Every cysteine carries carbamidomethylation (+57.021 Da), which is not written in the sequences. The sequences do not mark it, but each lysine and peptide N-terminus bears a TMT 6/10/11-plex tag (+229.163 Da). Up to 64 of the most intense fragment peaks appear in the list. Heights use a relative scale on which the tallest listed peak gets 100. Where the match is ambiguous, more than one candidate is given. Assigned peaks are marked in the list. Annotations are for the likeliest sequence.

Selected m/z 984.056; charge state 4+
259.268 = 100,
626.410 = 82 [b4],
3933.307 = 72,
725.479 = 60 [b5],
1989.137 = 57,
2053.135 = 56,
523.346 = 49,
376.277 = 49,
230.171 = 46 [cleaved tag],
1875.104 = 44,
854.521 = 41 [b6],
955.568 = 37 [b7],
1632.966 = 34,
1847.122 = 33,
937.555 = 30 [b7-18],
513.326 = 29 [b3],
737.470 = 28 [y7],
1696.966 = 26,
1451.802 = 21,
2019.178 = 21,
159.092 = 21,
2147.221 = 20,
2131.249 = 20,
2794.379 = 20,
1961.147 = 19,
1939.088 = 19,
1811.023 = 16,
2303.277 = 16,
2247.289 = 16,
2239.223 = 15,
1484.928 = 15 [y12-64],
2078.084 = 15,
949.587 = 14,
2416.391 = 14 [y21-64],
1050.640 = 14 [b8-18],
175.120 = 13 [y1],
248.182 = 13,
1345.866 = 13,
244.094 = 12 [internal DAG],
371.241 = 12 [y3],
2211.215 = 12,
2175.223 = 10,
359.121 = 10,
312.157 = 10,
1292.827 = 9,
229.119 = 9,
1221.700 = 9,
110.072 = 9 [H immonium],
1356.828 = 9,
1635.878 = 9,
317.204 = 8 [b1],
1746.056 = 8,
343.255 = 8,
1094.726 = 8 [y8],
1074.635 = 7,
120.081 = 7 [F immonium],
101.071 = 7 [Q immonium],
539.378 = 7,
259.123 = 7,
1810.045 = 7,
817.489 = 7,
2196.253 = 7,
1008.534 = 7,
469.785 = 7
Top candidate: SPVLVETIQADAGIDIGDTFIGM[Oxidation]HLKPVAVPVR (prob. 90%)
Monoisotopic mass: 3932.1851 Da
Intensity explained: 33%
Bond coverage: 10 of 32
Protein: UPF0340 protein YwlG (ywlG, P39157)
Position in protein: 117-149
Neutral mass: 3932.195 Da
Residues the ladder does not order: P2-V3, I8-L25, P27-V30, P31-V32

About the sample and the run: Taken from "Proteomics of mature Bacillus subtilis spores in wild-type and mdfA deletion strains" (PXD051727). Biological source: Bacillus subtilis PY79. The peptides result from digestion with trypsin. Which instrument? Orbitrap Fusion.